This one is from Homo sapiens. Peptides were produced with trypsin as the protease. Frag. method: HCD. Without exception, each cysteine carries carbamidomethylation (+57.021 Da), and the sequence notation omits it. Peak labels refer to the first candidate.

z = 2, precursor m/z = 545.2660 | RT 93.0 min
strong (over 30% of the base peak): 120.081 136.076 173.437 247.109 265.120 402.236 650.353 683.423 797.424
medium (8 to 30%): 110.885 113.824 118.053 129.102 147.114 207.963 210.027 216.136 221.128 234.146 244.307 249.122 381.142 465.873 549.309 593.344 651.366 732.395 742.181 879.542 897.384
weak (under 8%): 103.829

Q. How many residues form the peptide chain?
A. 9 residues long.

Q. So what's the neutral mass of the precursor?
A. 1088.517 Da, which is the difference m/z − 1.00728 multiplied by 2.

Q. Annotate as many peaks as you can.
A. F immonium at 120.081 | y(1)-18 at 129.102 | Y immonium at 136.076 | y(1) at 147.114 | y(2)-18 at 216.136 | internal FT-28 at 221.128 | y(2) at 234.146 | internal FT at 249.122 | a(2) at 265.120 | y(4) at 402.236 | y(5) at 549.309 | y(6) at 650.353 | y(7) at 797.424

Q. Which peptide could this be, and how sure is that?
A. EYFTFPASK (secure)

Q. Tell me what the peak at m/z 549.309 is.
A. m/z 549.309: y(5), the last 5 residues (FPASK), charge 1+.

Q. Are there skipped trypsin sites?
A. None present.